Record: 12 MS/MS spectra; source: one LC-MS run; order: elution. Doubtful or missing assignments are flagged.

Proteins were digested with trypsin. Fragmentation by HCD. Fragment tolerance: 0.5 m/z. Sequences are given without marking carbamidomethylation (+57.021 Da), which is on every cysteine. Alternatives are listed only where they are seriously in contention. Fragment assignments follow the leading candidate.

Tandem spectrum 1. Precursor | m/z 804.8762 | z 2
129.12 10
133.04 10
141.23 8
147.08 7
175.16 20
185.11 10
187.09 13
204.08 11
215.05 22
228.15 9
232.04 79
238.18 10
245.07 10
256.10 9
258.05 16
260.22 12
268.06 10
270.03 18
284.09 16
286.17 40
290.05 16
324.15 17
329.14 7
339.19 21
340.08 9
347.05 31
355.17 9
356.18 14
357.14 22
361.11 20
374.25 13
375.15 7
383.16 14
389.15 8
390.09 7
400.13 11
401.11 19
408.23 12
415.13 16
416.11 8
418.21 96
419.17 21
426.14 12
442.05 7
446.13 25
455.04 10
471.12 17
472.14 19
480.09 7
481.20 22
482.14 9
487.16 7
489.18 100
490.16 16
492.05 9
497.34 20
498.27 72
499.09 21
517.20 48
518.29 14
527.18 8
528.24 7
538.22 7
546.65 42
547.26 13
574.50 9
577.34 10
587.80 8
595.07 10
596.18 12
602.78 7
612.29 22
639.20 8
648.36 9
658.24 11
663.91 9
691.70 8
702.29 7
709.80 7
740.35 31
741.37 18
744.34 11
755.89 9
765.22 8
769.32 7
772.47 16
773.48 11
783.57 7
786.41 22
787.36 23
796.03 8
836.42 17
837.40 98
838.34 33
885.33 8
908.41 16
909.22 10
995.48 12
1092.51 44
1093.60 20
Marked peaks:
* 489.18 = a5 or y9-H2O²⁺
* 837.40 = y7
* 418.21 = b4
* 232.04 = b2
* 498.27 = y4
* 517.20 = b5
* 1092.51 = y10
* 546.65 = y10²⁺
* 286.17 = y2-H2O
* 838.34 = y7 isotope
* 740.35 = y6
* 481.20 = y4-NH3
* 612.29 = y5
* 419.17 = b4 isotope
* 1093.60 = y10 isotope
* 361.11 = b3
* 175.16 = y1
* 401.11 = y3
* 741.37 = y6 isotope
* 908.41 = y8
* 383.16 = y3-H2O
* 518.29 = b5 isotope
* 995.48 = y9
* 596.18 = b6-H2O
* 204.08 = a2
* 400.13 = b4-H2O
* 909.22 = y8 isotope
* 482.14 = y4-NH3 isotope
* 796.03 = p-H2O²⁺
* 769.32 = y14²⁺
ID: ACEGVPSAPQNPPQ(deam)R - fairly high, 85% or ACEGVPSAPQN(deam)PPQR - very low, 5%
Bonds covered: 13 of 14

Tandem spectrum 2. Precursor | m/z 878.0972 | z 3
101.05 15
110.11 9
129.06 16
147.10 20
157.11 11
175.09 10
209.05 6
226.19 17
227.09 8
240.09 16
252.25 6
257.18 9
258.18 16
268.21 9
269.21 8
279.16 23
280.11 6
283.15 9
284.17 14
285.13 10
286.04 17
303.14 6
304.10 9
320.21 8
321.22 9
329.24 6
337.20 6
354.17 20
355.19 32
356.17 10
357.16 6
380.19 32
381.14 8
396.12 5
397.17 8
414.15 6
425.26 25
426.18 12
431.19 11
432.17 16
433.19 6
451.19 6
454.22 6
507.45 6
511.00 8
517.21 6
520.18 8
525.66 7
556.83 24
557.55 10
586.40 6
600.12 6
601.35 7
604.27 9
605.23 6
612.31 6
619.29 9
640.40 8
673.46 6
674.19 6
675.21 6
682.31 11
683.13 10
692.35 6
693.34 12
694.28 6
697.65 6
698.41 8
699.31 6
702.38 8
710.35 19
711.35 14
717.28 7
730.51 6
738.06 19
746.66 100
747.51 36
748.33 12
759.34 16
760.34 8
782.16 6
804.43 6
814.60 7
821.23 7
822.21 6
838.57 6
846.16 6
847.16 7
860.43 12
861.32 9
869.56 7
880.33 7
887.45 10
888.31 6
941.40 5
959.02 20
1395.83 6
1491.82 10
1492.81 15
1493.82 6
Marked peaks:
* 746.66 = y14²⁺
* 380.19 = y7²⁺
* 355.19 = y3
* 556.83 = y10²⁺
* 147.10 = y1
* 959.02 = y18²⁺
* 738.06 = y14-H2O²⁺
* 286.04 = b3-NH3
* 129.06 = y1-H2O
* 759.34 = y7
* 1492.81 = y14
* 284.17 = y2
* 431.19 = b4
* 157.11 = b2-H2O
* 175.09 = b2
* 356.17 = y3 isotope
* 887.45 = y8
* 619.29 = b12²⁺
* 110.11 = immonium H
* 698.41 = y13²⁺
* 760.34 = y7 isotope
* 702.38 = y6
* 601.35 = y5
* 888.31 = y8 isotope
* 303.14 = b3
* 1395.83 = y13
* 414.15 = b4-NH3
* 337.20 = y3-H2O
* 454.22 = y4
* 1493.82 = y14 isotope
* 941.40 = b9
ID: SSQQPSTPQQAPPGQ(deam)PQQGTFVAHK - low, 55% or SSQQPSTPQQAPPGQPQ(deam)QGTFVAHK - very low, 20% or SSQQPSTPQQAPPGQPQQ(deam)GTFVAHK - very low, 10% or SSQQPSTPQQ(deam)APPGQPQQGTFVAHK - very low, 5%

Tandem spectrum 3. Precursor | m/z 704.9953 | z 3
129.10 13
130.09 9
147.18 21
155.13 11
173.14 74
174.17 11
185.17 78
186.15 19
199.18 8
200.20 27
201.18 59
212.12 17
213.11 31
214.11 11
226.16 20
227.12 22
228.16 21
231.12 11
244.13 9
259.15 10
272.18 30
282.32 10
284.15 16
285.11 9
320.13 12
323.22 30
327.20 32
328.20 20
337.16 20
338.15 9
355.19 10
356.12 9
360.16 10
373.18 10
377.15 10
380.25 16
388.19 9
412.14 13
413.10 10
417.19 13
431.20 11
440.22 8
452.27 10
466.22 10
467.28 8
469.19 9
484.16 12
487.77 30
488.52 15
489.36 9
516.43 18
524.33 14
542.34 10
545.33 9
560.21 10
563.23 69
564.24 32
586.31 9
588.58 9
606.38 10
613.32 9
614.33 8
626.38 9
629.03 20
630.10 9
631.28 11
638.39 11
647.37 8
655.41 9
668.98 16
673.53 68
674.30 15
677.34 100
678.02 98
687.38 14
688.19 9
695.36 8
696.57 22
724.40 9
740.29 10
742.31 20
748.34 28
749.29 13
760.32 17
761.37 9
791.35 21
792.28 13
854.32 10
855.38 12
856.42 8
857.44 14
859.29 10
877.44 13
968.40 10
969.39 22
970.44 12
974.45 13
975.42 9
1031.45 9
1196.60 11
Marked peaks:
* 677.34 = y12²⁺
* 173.14 = a2
* 563.23 = y4
* 201.18 = b2
* 564.24 = y4 isotope
* 272.18 = b3
* 748.34 = y6
* 147.18 = y1
* 742.31 = b7-H2O or y13²⁺
* 337.16 = y2
* 629.03 = y11²⁺
* 516.43 = y9²⁺
* 760.32 = b7
* 857.44 = b8
* 877.44 = y7
* 974.45 = y8
* 749.29 = y6 isotope
* 129.10 = y1-H2O
* 320.13 = y2-NH3
* 631.28 = b6
* 373.18 = b4
* 282.32 = y4²⁺
* 355.19 = b4-H2O
* 466.22 = y3
* 761.37 = b7 isotope
* 244.13 = a3
* 1031.45 = y9
* 613.32 = b6-H2O
* 975.42 = y8 isotope
ID: SLATEEEPPQGPEGQPEW(kyn)K - fairly high, 90%
Bonds covered: 14 of 18

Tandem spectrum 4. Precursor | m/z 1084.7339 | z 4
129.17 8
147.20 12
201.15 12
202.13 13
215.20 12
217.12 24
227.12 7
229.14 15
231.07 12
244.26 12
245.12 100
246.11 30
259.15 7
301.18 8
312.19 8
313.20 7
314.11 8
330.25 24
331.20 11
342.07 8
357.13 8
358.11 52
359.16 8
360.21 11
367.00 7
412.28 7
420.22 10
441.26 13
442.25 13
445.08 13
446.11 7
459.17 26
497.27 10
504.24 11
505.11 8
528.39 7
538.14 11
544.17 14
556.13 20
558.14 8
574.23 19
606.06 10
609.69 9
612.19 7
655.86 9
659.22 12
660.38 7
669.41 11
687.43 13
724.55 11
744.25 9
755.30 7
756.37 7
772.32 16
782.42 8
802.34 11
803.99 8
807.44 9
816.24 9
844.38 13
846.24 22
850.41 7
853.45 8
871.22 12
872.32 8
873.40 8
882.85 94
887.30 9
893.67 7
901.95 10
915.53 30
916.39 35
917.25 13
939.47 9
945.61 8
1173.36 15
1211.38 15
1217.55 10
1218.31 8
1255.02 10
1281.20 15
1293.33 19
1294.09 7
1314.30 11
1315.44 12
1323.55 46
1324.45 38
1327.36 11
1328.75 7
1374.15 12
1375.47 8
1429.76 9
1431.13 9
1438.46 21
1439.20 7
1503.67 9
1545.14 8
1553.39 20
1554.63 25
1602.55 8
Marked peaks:
* 245.12 = b2
* 882.85 = y23³⁺
* 358.11 = b3
* 1323.55 = y23²⁺
* 916.39 = y24³⁺ or y16²⁺
* 246.11 = y2
* 459.17 = b4
* 217.12 = a2
* 846.24 = y7
* 1438.46 = y25²⁺
* 556.13 = b5-H2O
* 574.23 = b5
* 229.14 = y2-NH3
* 441.26 = b4-H2O
* 1374.15 = y24²⁺
* 147.20 = y1
* 802.34 = b7
* 504.24 = y4
* 1255.02 = y33³⁺
* 1429.76 = y25-H2O²⁺
* 357.13 = y3-H2O
* 359.16 = b3 isotope
* 850.41 = y22³⁺
* 227.12 = b2-H2O
ID: DELTDLDQSNVTEETPEGEEHHPVADTEN(deam)KENEVEEVK - very low, 35% or DELTDLDQSNVTEETPEGEEHHPVADTENKENEVEEVK as its M+1 isotope - very low, 20% or DELTDLDQSN(deam)VTEETPEGEEHHPVADTENKENEVEEVK - very low, 10% or DELTDLDQSNVTEETPEGEEHHPVADTENKEN(deam)EVEEVK - very low, 5%

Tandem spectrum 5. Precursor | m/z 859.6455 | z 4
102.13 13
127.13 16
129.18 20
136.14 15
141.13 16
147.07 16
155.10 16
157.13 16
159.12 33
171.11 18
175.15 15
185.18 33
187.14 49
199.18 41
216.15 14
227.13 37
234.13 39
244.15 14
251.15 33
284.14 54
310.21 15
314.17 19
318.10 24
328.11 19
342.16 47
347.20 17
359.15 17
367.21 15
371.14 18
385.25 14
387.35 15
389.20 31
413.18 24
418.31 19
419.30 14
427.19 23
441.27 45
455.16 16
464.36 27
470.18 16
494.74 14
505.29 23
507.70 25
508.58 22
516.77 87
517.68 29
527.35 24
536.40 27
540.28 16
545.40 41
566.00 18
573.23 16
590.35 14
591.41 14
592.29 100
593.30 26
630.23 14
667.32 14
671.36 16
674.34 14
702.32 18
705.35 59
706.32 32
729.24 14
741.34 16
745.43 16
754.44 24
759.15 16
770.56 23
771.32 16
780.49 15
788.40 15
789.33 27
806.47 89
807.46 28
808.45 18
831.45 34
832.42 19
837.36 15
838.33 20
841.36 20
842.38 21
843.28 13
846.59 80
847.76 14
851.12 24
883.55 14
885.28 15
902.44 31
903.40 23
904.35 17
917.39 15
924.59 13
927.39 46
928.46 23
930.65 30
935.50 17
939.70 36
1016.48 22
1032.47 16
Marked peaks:
* 592.29 = y6
* 806.47 = y8
* 516.77 = y10²⁺
* 705.35 = y7
* 284.14 = b3
* 187.14 = b2
* 545.40 = y11²⁺ or b10²⁺
* 234.13 = y2
* 939.70 = b17²⁺
* 159.12 = a2
* 706.32 = y7 isotope
* 807.46 = y8 isotope
* 593.30 = y6 isotope
* 505.29 = y5
* 838.33 = b15²⁺
* 418.31 = y4
* 371.14 = b4
* 347.20 = y3
* 935.50 = y9
* 147.07 = y1
* 1032.47 = y10
* 741.34 = b7-H2O
* 837.36 = y17²⁺
* 788.40 = y8-H2O
* 216.15 = y2-H2O
ID: GEPSPTW(kyn)ESNITEKDSDPADGEGPETLSSALSK - medium, 75%

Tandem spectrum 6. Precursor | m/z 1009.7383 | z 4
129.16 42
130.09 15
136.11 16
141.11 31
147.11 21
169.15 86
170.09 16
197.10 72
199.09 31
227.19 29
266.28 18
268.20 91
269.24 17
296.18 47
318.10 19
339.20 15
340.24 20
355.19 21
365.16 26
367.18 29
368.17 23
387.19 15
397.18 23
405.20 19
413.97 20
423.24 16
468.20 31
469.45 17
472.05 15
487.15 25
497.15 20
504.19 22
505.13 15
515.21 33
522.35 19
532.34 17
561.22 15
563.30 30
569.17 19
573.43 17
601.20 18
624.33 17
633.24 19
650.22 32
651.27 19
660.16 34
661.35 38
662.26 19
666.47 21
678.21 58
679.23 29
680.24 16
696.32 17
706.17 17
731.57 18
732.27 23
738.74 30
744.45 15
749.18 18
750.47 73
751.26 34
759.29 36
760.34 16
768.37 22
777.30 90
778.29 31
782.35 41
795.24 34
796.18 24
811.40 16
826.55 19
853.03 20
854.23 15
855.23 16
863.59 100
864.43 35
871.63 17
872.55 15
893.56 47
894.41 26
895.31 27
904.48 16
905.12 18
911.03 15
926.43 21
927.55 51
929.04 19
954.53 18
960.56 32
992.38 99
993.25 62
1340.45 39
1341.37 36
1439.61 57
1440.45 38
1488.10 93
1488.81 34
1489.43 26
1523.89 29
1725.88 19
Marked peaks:
* 863.59 = y15²⁺
* 992.38 = y26³⁺
* 1488.10 = y26²⁺
* 777.30 = b8-H2O
* 750.47 = y13²⁺
* 678.21 = b7-H2O
* 1439.61 = y25²⁺
* 927.55 = y24³⁺ or y16²⁺
* 893.56 = y8
* 129.16 = y1-H2O
* 1340.45 = y23²⁺
* 795.24 = b8
* 515.21 = b6-H2O
* 650.22 = y6
* 778.29 = b8-H2O isotope
* 679.23 = b7-H2O isotope
* 894.41 = y8 isotope
* 504.19 = y5-NH3
* 147.11 = y1
* 666.47 = y11²⁺
* 1725.88 = y15
* 633.24 = y6-NH3
* 696.32 = b7
* 573.43 = y10²⁺
* 136.11 = immonium Y
ID: GSESATYVPVAPPTPAW(kyn)QPEIKPEPAWHDQDETSSVK - very low, 35%

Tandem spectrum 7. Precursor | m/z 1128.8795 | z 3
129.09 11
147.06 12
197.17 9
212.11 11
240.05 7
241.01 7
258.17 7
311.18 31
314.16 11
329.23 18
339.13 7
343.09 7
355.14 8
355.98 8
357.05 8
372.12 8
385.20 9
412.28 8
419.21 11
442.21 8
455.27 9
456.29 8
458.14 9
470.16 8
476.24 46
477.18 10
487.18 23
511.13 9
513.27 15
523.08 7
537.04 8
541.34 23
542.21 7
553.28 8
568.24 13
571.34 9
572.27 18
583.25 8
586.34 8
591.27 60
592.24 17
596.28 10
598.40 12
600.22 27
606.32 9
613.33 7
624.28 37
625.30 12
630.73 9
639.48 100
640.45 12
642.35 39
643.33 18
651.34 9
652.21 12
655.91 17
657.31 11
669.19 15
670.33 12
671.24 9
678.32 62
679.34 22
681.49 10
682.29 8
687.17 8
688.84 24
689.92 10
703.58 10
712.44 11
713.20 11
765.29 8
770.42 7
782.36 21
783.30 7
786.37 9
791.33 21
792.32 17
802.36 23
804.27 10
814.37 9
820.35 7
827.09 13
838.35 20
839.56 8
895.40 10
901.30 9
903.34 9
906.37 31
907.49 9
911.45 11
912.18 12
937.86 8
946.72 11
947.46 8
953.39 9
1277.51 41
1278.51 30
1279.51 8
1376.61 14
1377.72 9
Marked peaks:
* 639.48 = y12²⁺
* 678.32 = y7
* 591.27 = y6
* 476.24 = y5
* 1277.51 = y12
* 642.35 = b6
* 624.28 = b6-H2O
* 311.18 = b3-H2O
* 906.37 = y9
* 1278.51 = y12 isotope
* 688.84 = y13²⁺
* 679.34 = y7 isotope
* 791.33 = y8
* 329.23 = b3
* 643.33 = b6 isotope
* 655.91 = b13²⁺
* 592.24 = y6 isotope
* 1376.61 = y13
* 912.18 = b18²⁺
* 147.06 = y1
* 129.09 = y1-H2O
* 419.21 = y4
* 712.44 = b14²⁺
* 477.18 = y5 isotope
* 1377.72 = y13 isotope
* 571.34 = b5
* 458.14 = b4 or y5-H2O
* 907.49 = y9 isotope
* 553.28 = b5-H2O
* 241.01 = b2-NH3
* 820.35 = b8-H2O
* 240.05 = b2-H2O
ID: EKAELAPVNTEGALLDNGSVVPNCDISN(deam)GGSQK - high, 98%
Bonds covered: 15 of 32

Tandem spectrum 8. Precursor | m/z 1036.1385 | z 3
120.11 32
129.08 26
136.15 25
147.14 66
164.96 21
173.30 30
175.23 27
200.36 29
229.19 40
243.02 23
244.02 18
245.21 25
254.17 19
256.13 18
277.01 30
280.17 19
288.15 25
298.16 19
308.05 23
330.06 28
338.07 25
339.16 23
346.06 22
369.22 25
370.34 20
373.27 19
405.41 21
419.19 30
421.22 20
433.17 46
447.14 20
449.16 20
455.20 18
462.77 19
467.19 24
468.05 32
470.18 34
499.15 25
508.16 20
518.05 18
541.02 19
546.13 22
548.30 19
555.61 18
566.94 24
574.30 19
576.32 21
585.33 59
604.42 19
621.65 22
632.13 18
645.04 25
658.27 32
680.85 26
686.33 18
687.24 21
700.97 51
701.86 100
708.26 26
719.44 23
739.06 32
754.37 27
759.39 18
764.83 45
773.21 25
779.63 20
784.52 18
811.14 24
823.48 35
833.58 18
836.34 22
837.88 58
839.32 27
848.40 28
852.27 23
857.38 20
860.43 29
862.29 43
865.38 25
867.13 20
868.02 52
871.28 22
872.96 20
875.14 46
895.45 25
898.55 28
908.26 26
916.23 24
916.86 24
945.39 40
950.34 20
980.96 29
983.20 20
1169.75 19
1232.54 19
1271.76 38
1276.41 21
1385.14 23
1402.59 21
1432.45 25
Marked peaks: no ion series assigned
ID: no peptide assigned

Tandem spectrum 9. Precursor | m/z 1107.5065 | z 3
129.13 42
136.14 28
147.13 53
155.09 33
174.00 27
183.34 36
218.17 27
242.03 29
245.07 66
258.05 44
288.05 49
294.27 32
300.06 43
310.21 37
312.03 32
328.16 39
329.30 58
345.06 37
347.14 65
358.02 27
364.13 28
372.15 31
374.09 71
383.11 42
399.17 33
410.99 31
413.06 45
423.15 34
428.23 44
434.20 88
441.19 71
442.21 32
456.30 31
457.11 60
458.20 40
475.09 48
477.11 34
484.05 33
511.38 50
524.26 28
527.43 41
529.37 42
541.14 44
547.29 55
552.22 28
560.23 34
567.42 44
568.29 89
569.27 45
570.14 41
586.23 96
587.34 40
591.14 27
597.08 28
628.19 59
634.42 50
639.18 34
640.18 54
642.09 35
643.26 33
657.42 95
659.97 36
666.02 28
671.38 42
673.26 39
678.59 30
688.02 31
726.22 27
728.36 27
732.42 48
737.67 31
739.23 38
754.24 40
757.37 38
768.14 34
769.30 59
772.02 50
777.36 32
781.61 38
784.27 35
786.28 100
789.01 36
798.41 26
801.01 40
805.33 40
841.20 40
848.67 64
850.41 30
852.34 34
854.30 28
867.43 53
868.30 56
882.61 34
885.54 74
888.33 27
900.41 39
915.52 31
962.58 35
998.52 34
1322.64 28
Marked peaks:
* 786.28 = b7
* 586.23 = b5
* 434.20 = y4
* 885.54 = b16²⁺ or b8
* 347.14 = y3
* 547.29 = y5
* 147.13 = y1
* 258.05 = b2
* 129.13 = y1-H2O
* 587.34 = b5 isotope
* 841.20 = y14²⁺
* 805.33 = y7
* 345.06 = b3
* 998.52 = b9
* 1322.64 = y11
* 174.00 = y3²⁺
* 218.17 = y2
ID: QESLQAEVIPDPM(ox)EGEQTW(kyn)PTEEELSEAK - fairly high, 85%
Bonds covered: 13 of 28

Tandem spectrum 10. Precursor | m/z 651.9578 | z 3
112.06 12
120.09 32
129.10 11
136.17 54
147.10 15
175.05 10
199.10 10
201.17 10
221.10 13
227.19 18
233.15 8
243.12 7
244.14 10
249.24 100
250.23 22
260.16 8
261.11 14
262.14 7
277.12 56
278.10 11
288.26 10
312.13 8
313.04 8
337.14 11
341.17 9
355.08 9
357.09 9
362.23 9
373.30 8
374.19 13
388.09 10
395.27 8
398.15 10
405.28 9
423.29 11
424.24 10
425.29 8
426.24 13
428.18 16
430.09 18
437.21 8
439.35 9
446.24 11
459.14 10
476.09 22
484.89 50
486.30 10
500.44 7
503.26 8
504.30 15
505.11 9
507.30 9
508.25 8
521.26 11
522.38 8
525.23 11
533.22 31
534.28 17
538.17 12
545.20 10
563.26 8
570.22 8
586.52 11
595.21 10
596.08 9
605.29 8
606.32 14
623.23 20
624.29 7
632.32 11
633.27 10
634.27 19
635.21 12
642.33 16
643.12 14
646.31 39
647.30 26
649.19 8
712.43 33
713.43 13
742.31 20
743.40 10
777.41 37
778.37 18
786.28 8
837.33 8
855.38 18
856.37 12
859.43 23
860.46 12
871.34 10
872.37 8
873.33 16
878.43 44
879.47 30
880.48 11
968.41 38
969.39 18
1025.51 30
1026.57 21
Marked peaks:
* 136.17 = immonium Y
* 484.89 = y7²⁺
* 646.31 = p-H2O³⁺
* 968.41 = y7
* 120.09 = immonium F
* 533.22 = b9-H2O²⁺
* 476.09 = b4
* 742.31 = y5
* 623.23 = b5
* 969.39 = y7 isotope
* 873.33 = b7
* 147.10 = y1
* 337.14 = y2
* 129.10 = y1-H2O
* 871.34 = y6
* 388.09 = b3-NH3
* 595.21 = y4
* 459.14 = b4-NH3
* 743.40 = y5 isotope
* 786.28 = b6
* 605.29 = b5-H2O
* 437.21 = b7²⁺
* 624.29 = b5 isotope
ID: QEM(ox)AFYSLPEFEEW(kyn)K - fairly high, 85%
Bonds covered: 10 of 14

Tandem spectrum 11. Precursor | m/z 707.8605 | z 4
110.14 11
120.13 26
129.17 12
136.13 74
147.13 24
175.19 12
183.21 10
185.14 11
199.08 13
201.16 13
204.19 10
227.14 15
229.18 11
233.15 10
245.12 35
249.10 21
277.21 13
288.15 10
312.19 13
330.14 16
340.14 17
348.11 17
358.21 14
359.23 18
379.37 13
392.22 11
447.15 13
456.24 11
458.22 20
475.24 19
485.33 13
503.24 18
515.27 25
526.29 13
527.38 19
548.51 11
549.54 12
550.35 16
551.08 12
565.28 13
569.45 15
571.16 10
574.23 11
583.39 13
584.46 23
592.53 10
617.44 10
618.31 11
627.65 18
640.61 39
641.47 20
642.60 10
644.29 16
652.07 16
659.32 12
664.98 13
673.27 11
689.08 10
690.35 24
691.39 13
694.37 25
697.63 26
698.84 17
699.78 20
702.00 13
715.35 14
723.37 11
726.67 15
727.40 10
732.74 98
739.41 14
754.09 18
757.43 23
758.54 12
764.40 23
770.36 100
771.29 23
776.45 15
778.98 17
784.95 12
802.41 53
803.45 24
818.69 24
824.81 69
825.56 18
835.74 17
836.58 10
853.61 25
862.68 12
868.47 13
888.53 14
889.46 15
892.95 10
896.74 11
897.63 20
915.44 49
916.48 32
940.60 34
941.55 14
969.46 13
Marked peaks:
* 770.36 = y21³⁺
* 732.74 = y20³⁺
* 136.13 = immonium Y
* 824.81 = y22³⁺
* 802.41 = y8
* 915.44 = y9
* 245.12 = b2
* 940.60 = y17²⁺
* 916.48 = y9 isotope
* 853.61 = y15²⁺
* 515.27 = y5
* 803.45 = y8 isotope
* 458.22 = y4
* 359.23 = y3
* 340.14 = b3-H2O
* 330.14 = a3
* 644.29 = y6
* 715.35 = y7
* 358.21 = b3 or y7²⁺
* 175.19 = y1
* 784.95 = y14²⁺
* 110.14 = immonium H
* 288.15 = y2
ID: EDLYLDSLSSHNVW(kyn)HLLSAEGVALR - medium, 80%

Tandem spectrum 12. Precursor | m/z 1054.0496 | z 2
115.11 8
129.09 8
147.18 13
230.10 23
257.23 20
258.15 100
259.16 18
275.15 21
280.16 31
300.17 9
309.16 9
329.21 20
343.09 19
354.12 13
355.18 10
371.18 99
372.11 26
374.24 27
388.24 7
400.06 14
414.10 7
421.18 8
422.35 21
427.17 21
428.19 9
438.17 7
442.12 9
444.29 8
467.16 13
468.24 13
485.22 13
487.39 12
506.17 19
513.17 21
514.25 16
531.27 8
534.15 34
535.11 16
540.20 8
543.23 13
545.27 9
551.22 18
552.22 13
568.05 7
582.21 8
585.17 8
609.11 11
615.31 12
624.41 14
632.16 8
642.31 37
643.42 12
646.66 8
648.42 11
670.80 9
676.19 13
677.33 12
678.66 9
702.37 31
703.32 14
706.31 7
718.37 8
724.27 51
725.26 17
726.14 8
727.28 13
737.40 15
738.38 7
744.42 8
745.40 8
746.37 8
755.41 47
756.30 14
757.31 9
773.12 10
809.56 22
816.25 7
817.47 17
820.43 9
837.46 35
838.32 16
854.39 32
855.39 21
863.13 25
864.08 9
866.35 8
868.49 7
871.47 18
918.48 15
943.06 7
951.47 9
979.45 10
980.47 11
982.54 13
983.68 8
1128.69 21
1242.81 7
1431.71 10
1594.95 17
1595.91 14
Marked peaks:
* 258.15 = y2-NH3
* 854.39 = y14²⁺
* 702.37 = y6
* 374.24 = y3
* 513.17 = b5
* 1128.69 = y10
* 275.15 = y2
* 1594.95 = y13
* 817.47 = y7
* 918.48 = y8
* 703.32 = y6 isotope
* 400.06 = b4
* 1595.91 = y13 isotope
* 147.18 = y1
* 485.22 = a5
* 676.19 = b6
* 487.39 = y4
* 615.31 = y5
* 979.45 = b8
* 1431.71 = y12
* 951.47 = a8
* 129.09 = y1-H2O
* 866.35 = b7
* 115.11 = a2
ID: AAPCIYW(kyn)LPLTDSQIVQK - fairly high, 90%
Bonds covered: 13 of 17